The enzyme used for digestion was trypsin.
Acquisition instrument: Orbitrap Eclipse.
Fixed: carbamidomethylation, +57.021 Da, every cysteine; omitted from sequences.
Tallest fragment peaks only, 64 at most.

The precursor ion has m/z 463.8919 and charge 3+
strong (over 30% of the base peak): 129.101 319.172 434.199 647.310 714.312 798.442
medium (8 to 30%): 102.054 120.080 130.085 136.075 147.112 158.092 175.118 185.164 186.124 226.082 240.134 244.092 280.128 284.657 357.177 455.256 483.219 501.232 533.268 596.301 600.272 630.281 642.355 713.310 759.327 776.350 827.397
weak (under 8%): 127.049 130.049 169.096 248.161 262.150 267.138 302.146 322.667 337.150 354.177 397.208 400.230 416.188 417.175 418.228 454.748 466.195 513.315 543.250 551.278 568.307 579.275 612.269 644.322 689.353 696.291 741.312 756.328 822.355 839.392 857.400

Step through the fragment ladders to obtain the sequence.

Neutral precursor mass: 1388.654 Da, from m/z 463.8919 at charge 3+.

We read the y series from the C-terminus, starting from water plus a proton (19.018):
y1 175.118: +156.100 = R
y2 262.150: +87.032 = S
y3 319.172: +57.022 = G
y4 434.199: +115.027 = perhaps D
y5 533.268: +99.069 = V
y6 647.310: +114.042 = N
y7 776.350: +129.040 = E
From: last y ion; to: whole peptide (MH+); difference: 613.31 = a stretch of undetermined residues

b series read N-terminus first; origin at a proton (1.007):
b? 501.232: +500.225 = a stretch of undetermined residues
b? 857.400: +356.168 = a stretch of undetermined residues

b 501.232 plus y 776.350 differs from the neutral mass plus two protons by 113.09 = L/I

These singly charged ions give only part of the sequence: [500.225 Da]LENV[115.027 Da]GSR. Each L may be isoleucine.

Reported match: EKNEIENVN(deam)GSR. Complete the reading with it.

The gap of 500.225 is EKNE, calculated 500.223.
The gap of 115.027 is N(deam), calculated 115.027.
The whole peptide comes to 1388.653 Da, against 1388.654 measured.

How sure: very strong
Fragment annotation: 102.054 (a1), 158.092 (y1-17), 175.118 (y1), 226.082 (int(NE-18)), 240.134 (b2-18), 244.092 (int(NE)), 262.150 (y2), 267.138 (y5^2+), 302.146 (y3-17), 319.172 (y3), 354.177 (b3-18), 357.177 (int(NEI)), 416.188 (y4-18), 417.175 (y4-17), 434.199 (y4), 483.219 (b4-18), 501.232 (b4), 533.268 (y5), 596.301 (b5-18), 630.281 (y6-17), 647.310 (y6), 759.327 (y7-17), 776.350 (y7), 839.392 (b7-18), 857.400 (b7)